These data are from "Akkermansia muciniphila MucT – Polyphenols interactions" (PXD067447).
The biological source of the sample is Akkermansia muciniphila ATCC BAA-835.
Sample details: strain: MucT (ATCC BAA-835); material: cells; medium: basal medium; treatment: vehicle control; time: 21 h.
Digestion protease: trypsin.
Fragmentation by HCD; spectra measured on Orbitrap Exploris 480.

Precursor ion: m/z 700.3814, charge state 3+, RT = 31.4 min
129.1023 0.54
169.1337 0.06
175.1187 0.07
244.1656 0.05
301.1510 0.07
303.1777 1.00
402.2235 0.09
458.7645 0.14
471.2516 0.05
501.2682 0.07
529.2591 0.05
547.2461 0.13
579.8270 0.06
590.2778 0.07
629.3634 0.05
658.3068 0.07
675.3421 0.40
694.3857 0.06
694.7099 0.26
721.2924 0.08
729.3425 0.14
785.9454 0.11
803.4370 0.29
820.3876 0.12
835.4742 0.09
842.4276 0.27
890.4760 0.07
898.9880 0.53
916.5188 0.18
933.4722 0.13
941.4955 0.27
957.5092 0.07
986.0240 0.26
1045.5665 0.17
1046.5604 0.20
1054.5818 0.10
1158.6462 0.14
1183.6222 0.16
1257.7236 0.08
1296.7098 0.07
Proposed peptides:
#1 KGDEVEAIVLEIKKEDQR | 0.99
Monoisotopic mass: 2098.1270 Da | Mass error: -2.2 ppm | Matched intensity: 82% | Protein: 30S ribosomal protein S1 (Amuc_0247, B2UME1) | Protein positions: 405-422 | Taxon: Akkermansia muciniphila | Precursor neutral mass: 2098.122 Da
Marked peaks: 175.1187 = y1, 303.1777 = y2, 547.2461 = y4, 675.3421 = y5, 803.4370 = y6, 402.2235 = y6^2, 916.5188 = y7, 458.7645 = y7^2, 1045.5665 = y8, 1158.6462 = y9, 579.8270 = y9^2, 1257.7236 = y10, 629.3634 = y10^2, 785.9454 = y13^2, 835.4742 = y14^2, 957.5092 = y16^2, 986.0240 = y17^2, 301.1510 = b3, 529.2591 = b5, 658.3068 = b6, 729.3425 = b7, 842.4276 = b8, 941.4955 = b9, 471.2516 = b9^2, 1054.5818 = b10, 1183.6222 = b11, 1296.7098 = b12, 898.9880 = b16^2, 890.4760 = b16-NH3^2, 501.2682 = a5, 694.3857 = precursor-H2O^3, 694.7099 = precursor-NH3^3